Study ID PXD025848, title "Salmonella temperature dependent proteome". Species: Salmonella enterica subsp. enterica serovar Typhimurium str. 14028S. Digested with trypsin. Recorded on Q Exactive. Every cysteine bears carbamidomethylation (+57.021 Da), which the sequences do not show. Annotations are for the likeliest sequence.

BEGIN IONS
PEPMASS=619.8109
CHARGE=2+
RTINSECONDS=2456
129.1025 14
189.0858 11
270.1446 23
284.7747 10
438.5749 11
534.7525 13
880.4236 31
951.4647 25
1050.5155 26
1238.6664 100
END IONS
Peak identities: 880.4236 (y8), 951.4647 (y9), 1050.5155 (y10), 189.0858 (b2), 129.1025 (y1-H2O), 270.1446 (b3-H2O)
Top hit: STVASSTTEDLK
Estimated confidence: 0.90
Not ruled out: none in contention
PTMs: none
Elemental formula: C50H87N13O23
Explained intensity: 49%
Measured neutral mass: 1237.607 Da
Order not shown by the fragments: S1-T2, S5-K12